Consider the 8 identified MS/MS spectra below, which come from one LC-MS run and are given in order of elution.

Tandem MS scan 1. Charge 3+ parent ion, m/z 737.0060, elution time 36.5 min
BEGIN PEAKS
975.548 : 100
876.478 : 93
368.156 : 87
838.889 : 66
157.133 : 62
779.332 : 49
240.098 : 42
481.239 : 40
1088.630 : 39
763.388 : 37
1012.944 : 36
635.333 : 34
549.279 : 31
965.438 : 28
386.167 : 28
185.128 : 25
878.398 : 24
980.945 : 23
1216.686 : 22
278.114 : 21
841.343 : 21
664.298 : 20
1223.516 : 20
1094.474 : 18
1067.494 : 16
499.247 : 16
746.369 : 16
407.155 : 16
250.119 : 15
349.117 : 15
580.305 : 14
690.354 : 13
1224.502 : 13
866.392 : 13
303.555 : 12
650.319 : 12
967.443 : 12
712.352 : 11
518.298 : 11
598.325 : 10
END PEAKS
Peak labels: 549.279 (y(4)); 664.298 (y(5)); 779.332 (y(6)); 878.398 (y(7)); 965.438 (y(8)); 1094.474 (y(9)); 1223.516 (y(10)); 838.889 (y(14)++); 1012.944 (y(17)++); 185.128 (b(2)); 980.945 (y(17)-CH4SO++); 157.133 (a(2)); 349.117 (internal SNM(+15.99)); 712.352 (internal PVEKEE)
Candidates:
1) ALSNM(+15.99)PVEKEESVDDTWSR, probability 0.99
Bond coverage: 9 of 18; Protein: Aminopeptidase (ENPEP, F1MEM5); Precursor neutral mass: 2207.996 Da
Likely co-fragmented peptide: EQQIVIQSSGGLSK (2+), giving 386.167 (b(3)); 499.247 (b(4)); 635.333 (y(7)); 763.388 (y(8)); 876.478 (y(9)); 975.548 (y(10)); 1088.630 (y(11)); 1216.686 (y(12))

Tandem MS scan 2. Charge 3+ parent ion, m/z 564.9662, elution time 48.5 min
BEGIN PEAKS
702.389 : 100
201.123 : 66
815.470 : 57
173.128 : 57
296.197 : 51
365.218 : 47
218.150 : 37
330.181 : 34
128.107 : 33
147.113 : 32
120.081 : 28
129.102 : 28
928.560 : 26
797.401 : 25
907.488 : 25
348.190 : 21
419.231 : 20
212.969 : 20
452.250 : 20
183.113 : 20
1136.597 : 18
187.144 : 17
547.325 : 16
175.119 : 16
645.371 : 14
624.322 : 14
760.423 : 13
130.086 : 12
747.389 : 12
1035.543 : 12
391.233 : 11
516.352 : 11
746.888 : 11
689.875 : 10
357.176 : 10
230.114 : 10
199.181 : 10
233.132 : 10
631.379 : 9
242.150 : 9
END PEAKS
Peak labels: 147.113 (y(1)); 516.352 (y(4)); 631.379 (y(5)); 760.423 (y(6)); 907.488 (y(7)); 1035.543 (y(8)); 1136.597 (y(9)); 746.888 (y(12)++); 797.401 (y(13)++); 201.123 (b(2)); 129.102 (y(1)-H2O); 130.086 (y(1)-NH3); 624.322 (y(10)-NH3++); 183.113 (b(2)-H2O); 173.128 (a(2)); 357.176 (internal DLQ); 120.081 (imm F); 747.389 (y(12)++ isotope)
Candidates:
1) VTDLQTQFEDLQKK, probability 0.98
Bond coverage: 9 of 13; Protein: Golgin A4 (GOLGA4, A0A3Q1N365); Precursor neutral mass: 1691.877 Da

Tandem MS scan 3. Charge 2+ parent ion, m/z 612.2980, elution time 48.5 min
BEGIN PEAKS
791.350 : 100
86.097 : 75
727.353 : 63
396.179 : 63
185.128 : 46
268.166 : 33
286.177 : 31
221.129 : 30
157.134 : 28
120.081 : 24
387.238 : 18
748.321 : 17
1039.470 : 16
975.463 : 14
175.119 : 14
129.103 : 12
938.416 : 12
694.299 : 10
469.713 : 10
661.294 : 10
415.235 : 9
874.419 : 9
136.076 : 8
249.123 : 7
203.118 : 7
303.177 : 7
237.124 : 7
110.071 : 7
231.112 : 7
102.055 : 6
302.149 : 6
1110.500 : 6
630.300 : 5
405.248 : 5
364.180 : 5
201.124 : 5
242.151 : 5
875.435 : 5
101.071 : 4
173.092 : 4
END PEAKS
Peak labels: 175.119 (y(1)); 694.299 (y(5)); 791.350 (y(6)); 396.179 (y(6)++); 938.416 (y(7)); 469.713 (y(7)++); 1039.470 (y(8)); 1110.500 (y(9)); 185.128 (b(2)); 286.177 (b(3)); 630.300 (y(5)-CH4SO); 727.353 (y(6)-CH4SO); 364.180 (y(6)-CH4SO++); 874.419 (y(7)-CH4SO); 975.463 (y(8)-CH4SO); 268.166 (b(3)-H2O); 415.235 (b(4)-H2O); 157.134 (a(2)); 173.092 (internal AT); 221.129 (internal TF-CO); 231.112 (internal TF-H2O); 249.123 (internal TF); 302.149 (internal FPG); 86.097 (imm L/I); 102.055 (imm E); 120.081 (imm F)
Candidates:
1) IATFPGM(+15.99)WER, probability 0.99
Bond coverage: 6 of 9; Precursor neutral mass: 1222.581 Da

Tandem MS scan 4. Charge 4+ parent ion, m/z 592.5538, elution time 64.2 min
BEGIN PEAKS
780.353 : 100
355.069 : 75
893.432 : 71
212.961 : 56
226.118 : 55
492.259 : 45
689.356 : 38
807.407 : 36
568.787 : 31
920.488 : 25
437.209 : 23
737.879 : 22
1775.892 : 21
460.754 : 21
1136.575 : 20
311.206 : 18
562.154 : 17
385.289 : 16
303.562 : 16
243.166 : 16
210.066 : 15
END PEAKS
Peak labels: 492.259 (y(4)); 807.407 (y(7)); 920.488 (y(8)); 460.754 (y(8)++); 1136.575 (y(10)); 568.787 (y(10)++); 689.356 (y(13)++); 737.879 (y(14)++); 437.209 (b(4)); 780.353 (b(7)); 893.432 (b(8)); 226.118 (internal PGA)
Candidates:
1) AVEHLDDLPGALSELSDLHAHK, probability 0.90
Bond coverage: 8 of 21; Precursor neutral mass: 2366.186 Da

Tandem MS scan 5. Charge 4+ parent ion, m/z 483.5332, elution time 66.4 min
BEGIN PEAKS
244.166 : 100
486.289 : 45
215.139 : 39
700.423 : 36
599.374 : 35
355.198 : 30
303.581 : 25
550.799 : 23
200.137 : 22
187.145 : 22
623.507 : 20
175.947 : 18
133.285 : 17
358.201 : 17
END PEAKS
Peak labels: 244.166 (y(2)); 486.289 (y(4)); 599.374 (y(5)); 700.423 (y(6)); 355.198 (y(3)-H2O); 550.799 (b(9)-H2O++); 215.139 (a(2))
Candidates:
1) ELKKEELFTLTLIEPK, probability 0.90
Bond coverage: 4 of 15; Protein: PDZ domain-containing protein GIPC2 (GIPC2, Q1JQD4); Precursor neutral mass: 1930.104 Da

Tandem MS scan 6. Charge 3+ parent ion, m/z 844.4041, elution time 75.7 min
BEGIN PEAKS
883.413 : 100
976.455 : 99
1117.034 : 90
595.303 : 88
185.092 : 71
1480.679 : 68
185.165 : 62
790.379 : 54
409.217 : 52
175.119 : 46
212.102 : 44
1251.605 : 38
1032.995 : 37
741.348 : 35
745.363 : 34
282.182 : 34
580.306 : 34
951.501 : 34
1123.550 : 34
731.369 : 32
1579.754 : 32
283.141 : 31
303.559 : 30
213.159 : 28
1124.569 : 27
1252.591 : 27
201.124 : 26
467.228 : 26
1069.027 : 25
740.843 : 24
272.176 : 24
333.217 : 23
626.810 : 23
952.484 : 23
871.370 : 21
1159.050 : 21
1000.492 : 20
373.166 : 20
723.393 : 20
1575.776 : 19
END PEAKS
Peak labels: 175.119 (y(1)); 409.217 (y(3)); 595.303 (y(4)); 723.393 (y(5)); 951.501 (y(7)); 1123.550 (y(9)); 1251.605 (y(10)); 1480.679 (y(12)); 740.843 (y(12)++); 1579.754 (y(13)); 790.379 (y(13)++); 883.413 (y(14)++); 976.455 (y(15)++); 1032.995 (y(16)++); 1117.034 (y(18)++); 185.092 (b(2)); 467.228 (b(5)); 580.306 (b(6)); 212.102 (internal PN); 282.182 (internal PAL); 283.141 (internal NPA); 373.166 (internal WW); 741.348 (y(12)++ isotope)
Candidates:
1) SPNPALWWVNDQGDEVKWSFR, probability 0.99
Bond coverage: 14 of 20; Protein: Acyl-coenzyme A synthetase ACSM1, mitochondrial (ACSM1, Q9BEA2); Precursor neutral mass: 2530.190 Da

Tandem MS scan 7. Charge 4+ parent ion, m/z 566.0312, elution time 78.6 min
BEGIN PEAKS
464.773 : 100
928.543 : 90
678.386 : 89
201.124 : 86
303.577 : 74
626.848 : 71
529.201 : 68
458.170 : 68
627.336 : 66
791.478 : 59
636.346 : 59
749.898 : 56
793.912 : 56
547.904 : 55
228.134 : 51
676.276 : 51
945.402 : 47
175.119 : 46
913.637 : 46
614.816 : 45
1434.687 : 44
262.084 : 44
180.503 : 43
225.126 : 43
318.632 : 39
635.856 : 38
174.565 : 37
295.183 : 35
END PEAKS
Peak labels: 175.119 (y(1)); 678.386 (y(6)); 791.478 (y(7)); 928.543 (y(8)); 464.773 (y(8)++); 635.856 (y(11)++); 749.898 (y(13)++); 458.170 (b(4)); 529.201 (b(5)); 676.276 (b(6)); 626.848 (y(11)-H2O++); 627.336 (y(11)-NH3++); 262.084 (a(2)); 201.124 (internal LS)
Candidates:
1) DC(+71.04)PAAFSDIQDVHILSGFVR, probability 0.90
Bond coverage: 9 of 19; Protein: Peroxisomal sarcosine oxidase (PIPOX, Q29RU9); Precursor neutral mass: 2260.096 Da

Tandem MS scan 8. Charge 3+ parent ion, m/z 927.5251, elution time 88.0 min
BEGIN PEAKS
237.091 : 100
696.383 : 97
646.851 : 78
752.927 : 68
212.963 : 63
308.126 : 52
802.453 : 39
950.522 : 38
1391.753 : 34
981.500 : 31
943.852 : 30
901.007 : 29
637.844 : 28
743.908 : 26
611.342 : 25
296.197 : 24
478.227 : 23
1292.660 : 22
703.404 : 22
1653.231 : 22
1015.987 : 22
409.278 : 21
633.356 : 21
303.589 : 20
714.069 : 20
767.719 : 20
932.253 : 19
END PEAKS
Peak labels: 237.091 (y(2)); 308.126 (y(3)); 478.227 (y(5)); 611.342 (b(12)++); 646.851 (b(13)++); 1391.753 (b(14)); 696.383 (b(14)++); 752.927 (b(15)++); 802.453 (b(16)++); 637.844 (b(13)-H2O++); 743.908 (b(15)-H2O++); 901.007 (b(18)-NH3++)
Candidates:
1) GLTISQLHQSGVAVLVLTVLSSVGLAAM(+15.99), probability 0.90
Bond coverage: 8 of 27; Protein: Succinate dehydrogenase cytochrome b560 subunit, mitochondrial (SDHC, P35720); Precursor neutral mass: 2779.553 Da

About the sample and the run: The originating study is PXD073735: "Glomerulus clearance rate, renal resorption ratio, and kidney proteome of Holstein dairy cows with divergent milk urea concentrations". The origin of the sample is Bos taurus. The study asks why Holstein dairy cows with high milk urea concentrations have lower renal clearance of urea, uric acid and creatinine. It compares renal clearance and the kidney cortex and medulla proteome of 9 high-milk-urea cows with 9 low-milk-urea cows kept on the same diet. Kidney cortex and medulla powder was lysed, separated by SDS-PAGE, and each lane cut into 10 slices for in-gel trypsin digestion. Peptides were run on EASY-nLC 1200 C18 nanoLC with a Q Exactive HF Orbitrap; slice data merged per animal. Experimental condition: strain: German Holstein; material: kidney cortex and medulla; medium: total mixed ration, 15% crude protein. The digestion used trypsin. MS used: Q Exactive HF.